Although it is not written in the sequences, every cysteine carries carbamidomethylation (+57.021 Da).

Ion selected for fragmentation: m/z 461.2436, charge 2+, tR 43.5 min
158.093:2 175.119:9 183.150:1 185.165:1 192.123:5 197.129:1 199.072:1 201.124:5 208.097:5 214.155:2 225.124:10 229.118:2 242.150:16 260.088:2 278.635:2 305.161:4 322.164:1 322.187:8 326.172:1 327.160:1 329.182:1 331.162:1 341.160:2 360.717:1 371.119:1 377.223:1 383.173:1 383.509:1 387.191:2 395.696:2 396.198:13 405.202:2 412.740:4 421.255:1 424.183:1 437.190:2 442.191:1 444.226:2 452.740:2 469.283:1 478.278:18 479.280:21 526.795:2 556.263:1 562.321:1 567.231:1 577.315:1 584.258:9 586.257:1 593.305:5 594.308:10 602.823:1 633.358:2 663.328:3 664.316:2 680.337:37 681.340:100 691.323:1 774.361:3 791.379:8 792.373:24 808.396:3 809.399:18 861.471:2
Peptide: LQSDGVFR (prob. 99%)
Precursor error: +1.2 ppm
Explained intensity: 30%
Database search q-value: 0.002
Taxon: Chlamydomonas reinhardtii
Observed mass: 920.473 Da
Fragment ions:
y6: 680.337
y4: 478.278
b2: 242.150
b2-NH3: 225.124
y1: 175.119
y2: 322.187
y5: 593.305
y2-NH3: 305.161
y7: 808.396
a2: 214.155
y7-H2O++: 395.696
SDG internal: 260.088
y1-NH3: 158.093
y3: 421.255
b3: 329.182

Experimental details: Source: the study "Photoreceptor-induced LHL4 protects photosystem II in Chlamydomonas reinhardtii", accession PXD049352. The origin of the sample is Chlamydomonas reinhardtii. Protease used: trypsin. MS used: Orbitrap Exploris 480.